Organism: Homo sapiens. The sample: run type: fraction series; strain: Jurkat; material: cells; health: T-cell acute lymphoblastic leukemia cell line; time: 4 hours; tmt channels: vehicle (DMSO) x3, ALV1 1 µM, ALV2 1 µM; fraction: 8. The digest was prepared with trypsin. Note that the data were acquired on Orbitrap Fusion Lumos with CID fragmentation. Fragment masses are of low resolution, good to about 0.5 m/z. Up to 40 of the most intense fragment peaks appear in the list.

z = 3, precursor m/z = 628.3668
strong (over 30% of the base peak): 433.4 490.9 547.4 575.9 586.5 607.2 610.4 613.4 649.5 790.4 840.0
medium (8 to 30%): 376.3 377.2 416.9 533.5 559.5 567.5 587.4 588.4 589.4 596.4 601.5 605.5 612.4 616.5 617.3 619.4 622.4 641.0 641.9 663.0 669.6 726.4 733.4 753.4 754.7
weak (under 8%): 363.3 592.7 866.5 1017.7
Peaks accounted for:
* 376.3 = y1 +K(+229.16)
* 586.5 = y3 +PL
* 733.4 = y4 +M(+15.99)
* 790.4 = y5 +G
* 1017.7 = y7 +NL
* 663.0 = y10^2 +GHI
* 559.5 = b3 +(+229.16)-TID
* 753.4 = b5 +GH
* 866.5 = b6 +I
* 490.9 = b7^2 +N
* 547.4 = b8^2 +L
* 575.9 = b9^2 +G
* 649.5 = b10^2 +M(+15.99)
* 754.7 = b12^2 +PL
* 588.4 = a4
* 622.4 = precursor-H2O^3
* 587.4 = y3 M+1
Shortlist:
1) (+229.16)-TIDGHINLGM(+15.99)PLK(+229.16)	0.99
Calculated mass: 1882.0752 Da
Precursor error: +1.8 ppm
Intensity explained: 46%
Neutral mass: 1882.079 Da